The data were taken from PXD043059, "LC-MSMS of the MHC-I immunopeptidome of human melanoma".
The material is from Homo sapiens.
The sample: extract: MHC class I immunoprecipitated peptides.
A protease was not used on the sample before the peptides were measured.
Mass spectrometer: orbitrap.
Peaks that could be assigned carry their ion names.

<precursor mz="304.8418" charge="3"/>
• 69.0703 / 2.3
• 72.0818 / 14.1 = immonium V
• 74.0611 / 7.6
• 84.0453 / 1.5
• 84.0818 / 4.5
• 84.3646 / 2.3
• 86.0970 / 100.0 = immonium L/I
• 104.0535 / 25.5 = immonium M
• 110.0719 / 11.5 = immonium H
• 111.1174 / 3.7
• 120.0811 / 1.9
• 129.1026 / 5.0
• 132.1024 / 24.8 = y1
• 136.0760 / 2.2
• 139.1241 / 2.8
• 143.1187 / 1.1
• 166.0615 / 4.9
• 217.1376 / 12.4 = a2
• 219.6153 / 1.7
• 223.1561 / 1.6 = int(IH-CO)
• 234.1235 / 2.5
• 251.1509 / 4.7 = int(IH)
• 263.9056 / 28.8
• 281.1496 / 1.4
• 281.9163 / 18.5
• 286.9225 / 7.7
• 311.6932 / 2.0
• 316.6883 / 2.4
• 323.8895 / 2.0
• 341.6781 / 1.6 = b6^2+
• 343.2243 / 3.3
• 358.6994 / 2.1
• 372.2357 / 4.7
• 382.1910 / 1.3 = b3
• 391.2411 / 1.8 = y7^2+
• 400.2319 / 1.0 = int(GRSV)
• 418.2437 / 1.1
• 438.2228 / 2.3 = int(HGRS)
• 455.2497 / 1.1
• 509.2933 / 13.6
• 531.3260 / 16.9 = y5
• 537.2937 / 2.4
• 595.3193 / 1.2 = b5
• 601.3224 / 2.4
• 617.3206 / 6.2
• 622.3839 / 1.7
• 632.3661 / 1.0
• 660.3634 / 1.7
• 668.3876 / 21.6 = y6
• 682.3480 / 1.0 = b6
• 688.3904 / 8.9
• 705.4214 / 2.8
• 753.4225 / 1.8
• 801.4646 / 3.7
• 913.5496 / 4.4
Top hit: MIHGRSVL
Posterior probability: 0.99
Monoisotopic mass: 911.5011 Da | Precursor error: +2.7 ppm | Cleavages seen: 6 of 7 | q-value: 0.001 | From protein: Neuropilin and tolloid-like protein 1 (NETO1, Q8TDF5) | Location: 1-8 | Neutral mass: 911.504 Da | Order taken from the database: G4-R5